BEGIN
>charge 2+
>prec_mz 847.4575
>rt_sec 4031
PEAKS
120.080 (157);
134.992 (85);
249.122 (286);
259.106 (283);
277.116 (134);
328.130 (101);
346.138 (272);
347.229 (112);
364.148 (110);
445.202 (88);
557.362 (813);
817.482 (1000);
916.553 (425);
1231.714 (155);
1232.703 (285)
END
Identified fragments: {"347.229": "y_3 +SLK", "557.362": "y_5 +PI", "817.482": "y_7 +PY", "916.553": "y_8 +V", "1231.714": "y_11 +TDV", "277.116": "b_2 +EF", "364.148": "b_3 +S", "259.106": "b_2-H2O", "346.138": "b_3-H2O", "445.202": "b_4-H2O", "249.122": "a_2", "120.080": "immonium F"}
Peptide: EFSVTDVVPYPISLK
Posterior probability: 99%
Competing matches: -
Theoretical neutral mass: 1692.8974 Da
Share of listed intensity explained: 89%
Cleavages seen: 7 of 14
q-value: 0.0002
Measured neutral mass: 1692.900 Da
Residues the ladder does not order: E1-F2, T5-V7, P9-Y10, P11-I12, S13-K15

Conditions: The sample analysed here came from Xenopus laevis. Cleaved with trypsin. What were the spectra measured on? Q Exactive Plus.